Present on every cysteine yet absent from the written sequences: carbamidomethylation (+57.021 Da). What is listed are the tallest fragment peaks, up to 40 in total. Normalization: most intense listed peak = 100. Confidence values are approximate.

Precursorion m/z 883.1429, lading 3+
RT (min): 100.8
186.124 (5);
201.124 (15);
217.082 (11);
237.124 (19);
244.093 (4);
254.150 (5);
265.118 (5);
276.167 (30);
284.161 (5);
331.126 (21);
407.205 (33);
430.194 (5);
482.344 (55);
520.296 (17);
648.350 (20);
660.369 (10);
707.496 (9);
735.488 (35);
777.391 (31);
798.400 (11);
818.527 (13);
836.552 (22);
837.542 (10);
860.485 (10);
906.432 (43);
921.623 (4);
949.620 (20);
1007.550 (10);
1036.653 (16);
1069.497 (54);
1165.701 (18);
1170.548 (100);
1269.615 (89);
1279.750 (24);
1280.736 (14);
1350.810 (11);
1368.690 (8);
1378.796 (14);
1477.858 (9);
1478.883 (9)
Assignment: VRLLPGVTLSENVVTYEEQIMTR, 0.99
Modifications: none
Error: +0.7 ppm
Bonds covered: 15 of 22
From protein: Dihydrolipoyl dehydrogenase (lpdA, A0ACD4B9U1)
Residues: 146-168
Precursor neutral mass: 2646.407 Da
Residues the ladder does not order: V1-L4, P5-V7, T8-L9, T22-R23
Marked peaks:
internal VT 201.124
internal SE 217.082
internal TY-28 237.124
internal EN 244.093
internal PGV 254.150
internal TY 265.118
y2 276.167
internal SEN 331.126
y3 407.205
internal SENV 430.194
b4 482.344
y4 520.296
y5 648.350
a7 707.496
b7 735.488
y6 777.391
b8-18 818.527
y7 906.432
a9 921.623
b9 949.620
b10 1036.653
y8 1069.497
b11 1165.701
y9 1170.548
y10 1269.615
b12 1279.750
a13 1350.810
y11 1368.690
b13 1378.796
b14 1477.858

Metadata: Taxonomy: Microbacterium sp. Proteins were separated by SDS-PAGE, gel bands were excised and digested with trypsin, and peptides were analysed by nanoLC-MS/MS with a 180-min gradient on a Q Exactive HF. The sample: strain: HG3. Proteins were digested with trypsin. The instrument in this experiment was Q Exactive HF.